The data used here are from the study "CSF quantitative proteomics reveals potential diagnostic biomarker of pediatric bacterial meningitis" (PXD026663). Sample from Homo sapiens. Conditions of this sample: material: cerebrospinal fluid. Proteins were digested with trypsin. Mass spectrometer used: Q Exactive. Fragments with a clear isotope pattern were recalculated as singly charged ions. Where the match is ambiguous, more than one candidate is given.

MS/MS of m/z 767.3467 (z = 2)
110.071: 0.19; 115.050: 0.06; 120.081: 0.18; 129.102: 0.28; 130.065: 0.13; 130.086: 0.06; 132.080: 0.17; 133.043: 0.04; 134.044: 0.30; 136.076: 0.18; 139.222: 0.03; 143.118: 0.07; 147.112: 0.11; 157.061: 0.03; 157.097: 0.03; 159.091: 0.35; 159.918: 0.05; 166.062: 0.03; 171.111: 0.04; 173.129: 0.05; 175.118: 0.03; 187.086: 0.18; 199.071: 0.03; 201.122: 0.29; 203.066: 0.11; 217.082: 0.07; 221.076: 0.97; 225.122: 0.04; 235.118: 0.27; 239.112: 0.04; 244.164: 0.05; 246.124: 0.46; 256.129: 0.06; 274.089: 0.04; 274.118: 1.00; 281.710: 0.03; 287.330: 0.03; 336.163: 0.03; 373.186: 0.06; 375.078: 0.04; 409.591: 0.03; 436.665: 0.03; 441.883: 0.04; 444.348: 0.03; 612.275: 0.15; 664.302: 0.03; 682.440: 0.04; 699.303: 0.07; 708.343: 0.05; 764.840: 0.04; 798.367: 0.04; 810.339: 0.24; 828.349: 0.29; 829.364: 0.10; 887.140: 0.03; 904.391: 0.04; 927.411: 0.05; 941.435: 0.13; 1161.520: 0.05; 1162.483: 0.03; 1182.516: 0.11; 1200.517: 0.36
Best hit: SWVPHTFESELSD
P(correct): 0.99
Next best: n/a
PTMs: none
Calculated mass: 1532.6783 Da
Precursor error: +0.3 ppm
Matched intensity: 62%
From protein: Alpha-1B-glycoprotein (A1BG, P04217)
Residues: 474-486
Specificity: one end was not made by the enzyme
Interpreted peaks: 110.071 (immonium H), 120.081 (immonium F), 134.044 (y1+), 159.091 (immonium W), 173.129 (internal LS-CO), 199.071 (internal ES-H2O), 201.122 (internal LS), 203.066 (y2-H2O+), 217.082 (internal ES), 221.076 (y2+), 235.118 (internal PH), 239.112 (internal HT), 246.124 (a2+), 274.118 (b2+), 373.186 (b3+), 612.275 (internal PHTFE), 699.303 (internal PHTFES), 708.343 (b6+), 1182.516 (b10-H2O+), 1200.517 (b10+)